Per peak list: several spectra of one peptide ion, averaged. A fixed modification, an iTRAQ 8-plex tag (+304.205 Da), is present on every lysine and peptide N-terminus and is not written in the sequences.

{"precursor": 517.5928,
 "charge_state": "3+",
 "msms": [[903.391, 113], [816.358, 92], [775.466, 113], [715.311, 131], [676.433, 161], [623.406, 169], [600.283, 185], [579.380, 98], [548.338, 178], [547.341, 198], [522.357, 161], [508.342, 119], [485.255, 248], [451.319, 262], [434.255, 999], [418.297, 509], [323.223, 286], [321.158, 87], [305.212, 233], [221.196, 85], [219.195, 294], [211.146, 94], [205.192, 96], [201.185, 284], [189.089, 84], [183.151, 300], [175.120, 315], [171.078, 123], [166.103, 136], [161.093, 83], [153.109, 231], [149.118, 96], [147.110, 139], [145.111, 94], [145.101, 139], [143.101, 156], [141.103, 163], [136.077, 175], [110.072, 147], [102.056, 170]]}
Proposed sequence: EITSTDDFYR
Match confidence: very high, 99%
Monoisotopic mass: 1549.7567 Da
Intensity explained: 38%
Cleavages seen: 8 of 9
Protein match: Pyruvate kinase I (pykF, P0AD61)
Protein's organism: Escherichia coli
Explained peaks: 102.06 imm E | 136.08 imm Y | 175.12 y1 | 305.21 tag ion | 321.16 y2-NH3 | 434.26 b1 | 485.26 y3 | 547.34 b2 | 600.28 y4 | 715.31 y5 | 816.36 y6 | 903.39 y7

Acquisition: Organism: Escherichia coli. Ion dissociation was performed by HCD.